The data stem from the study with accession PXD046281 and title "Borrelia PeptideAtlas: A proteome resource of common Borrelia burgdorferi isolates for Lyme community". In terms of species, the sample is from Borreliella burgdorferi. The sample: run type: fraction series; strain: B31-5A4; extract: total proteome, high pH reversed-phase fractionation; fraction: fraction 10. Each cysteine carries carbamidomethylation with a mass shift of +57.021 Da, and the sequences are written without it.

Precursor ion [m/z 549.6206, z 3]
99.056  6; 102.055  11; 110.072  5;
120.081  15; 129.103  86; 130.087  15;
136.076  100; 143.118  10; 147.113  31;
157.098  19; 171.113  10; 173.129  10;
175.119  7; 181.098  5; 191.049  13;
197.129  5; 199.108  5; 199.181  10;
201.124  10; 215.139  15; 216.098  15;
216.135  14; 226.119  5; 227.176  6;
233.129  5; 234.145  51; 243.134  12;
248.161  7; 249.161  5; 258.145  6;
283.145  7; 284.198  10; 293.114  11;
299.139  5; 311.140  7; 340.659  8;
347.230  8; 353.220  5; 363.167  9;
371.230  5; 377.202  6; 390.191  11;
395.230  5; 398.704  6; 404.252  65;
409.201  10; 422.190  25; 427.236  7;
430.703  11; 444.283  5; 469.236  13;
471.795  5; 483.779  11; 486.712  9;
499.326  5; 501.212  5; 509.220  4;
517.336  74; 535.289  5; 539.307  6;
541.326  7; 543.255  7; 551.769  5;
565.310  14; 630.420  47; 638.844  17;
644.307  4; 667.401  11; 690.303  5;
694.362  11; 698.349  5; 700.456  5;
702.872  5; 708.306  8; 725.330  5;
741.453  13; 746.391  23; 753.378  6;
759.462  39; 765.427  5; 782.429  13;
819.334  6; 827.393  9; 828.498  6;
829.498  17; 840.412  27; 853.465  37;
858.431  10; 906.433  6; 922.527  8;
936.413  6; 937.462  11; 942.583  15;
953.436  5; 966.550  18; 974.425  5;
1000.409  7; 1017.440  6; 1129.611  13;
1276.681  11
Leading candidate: (+42.01)-LSQFYIADKNHIR (prob. 90%)
Modifications: acetylation on the N-terminus
Chemical formula: C75H115N21O21
Monoisotopic mass: 1645.8576 Da
Precursor mass error: -10.7 ppm
Precursor neutral mass: 1645.840 Da
Stretches of unproven order: N10-I12
Fragment matches:
  136.076 Imm-Y
  853.465 y7
  746.391 y12++
  966.550 y8
  638.844 y10++
  120.081 Imm-F
  215.139 a2
  565.310 y9++
  1129.611 y9
  782.429 y6
  243.134 b2
  667.401 y5
  694.362 y11-NH3++
  1276.681 y10
  483.779 y8++
  363.167 internal SQF
  175.119 y1
  427.236 y7++
  539.307 y4
  110.072 Imm-H
  702.872 y11++